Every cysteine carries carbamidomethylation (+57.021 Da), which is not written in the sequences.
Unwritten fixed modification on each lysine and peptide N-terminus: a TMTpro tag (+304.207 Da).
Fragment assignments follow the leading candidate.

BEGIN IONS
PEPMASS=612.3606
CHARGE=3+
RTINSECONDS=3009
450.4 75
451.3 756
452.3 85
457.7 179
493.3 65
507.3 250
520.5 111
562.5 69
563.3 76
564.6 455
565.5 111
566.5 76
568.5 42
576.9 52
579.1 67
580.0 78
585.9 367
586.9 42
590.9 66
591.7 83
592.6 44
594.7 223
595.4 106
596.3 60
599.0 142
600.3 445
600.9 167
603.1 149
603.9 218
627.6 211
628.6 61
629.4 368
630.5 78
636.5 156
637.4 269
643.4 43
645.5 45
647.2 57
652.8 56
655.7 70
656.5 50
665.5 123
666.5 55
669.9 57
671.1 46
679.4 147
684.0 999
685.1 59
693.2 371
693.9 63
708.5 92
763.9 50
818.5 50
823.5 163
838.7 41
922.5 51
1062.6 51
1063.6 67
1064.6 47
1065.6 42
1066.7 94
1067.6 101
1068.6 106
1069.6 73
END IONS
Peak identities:
451.3	y(1)
452.3	y(1) isotope
520.5	b(7)++
564.6	y(2)
565.5	y(2) isotope
585.9	b(8)++
603.9	y(8)++
627.6	b(9)-H2O++
629.4	b(3)
630.5	b(3) isotope
636.5	b(9)++
665.5	y(3)
666.5	y(3) isotope
684.0	b(10)-H2O++
693.2	b(10)++
708.5	b(4)-H2O
Putative peptide: QPVPGQQMTLK
Estimated confidence: 90%
Next best: none
Modifications: only the fixed ones
Formula: C69[13C]14H141N17[15N]4O22S
Calculated mass: 1834.0632 Da
Precursor mass error: -1.7 ppm
Share of listed intensity explained: 50%
Cleavages seen: 5 of 10
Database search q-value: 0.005
From protein: Complement C3 (C3, P01024)
Location: 574-584
Taxon: Homo sapiens
Residues the ladder does not order: Q1-V3, P4-Q7

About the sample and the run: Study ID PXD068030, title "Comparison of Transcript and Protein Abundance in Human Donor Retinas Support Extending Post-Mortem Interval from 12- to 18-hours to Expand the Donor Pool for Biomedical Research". The origin of the sample is Homo sapiens. Sample details: material: retina (macular punch inferior to fovea); mixed in multiplex: post-mortem interval 12 h and 18 h, 7 donors; fraction: high pH fraction 29% acetonitrile. The enzyme used for digestion was trypsin. Which instrument and fragmentation? Orbitrap Eclipse and CID. Fragment tolerance: 0.5 m/z.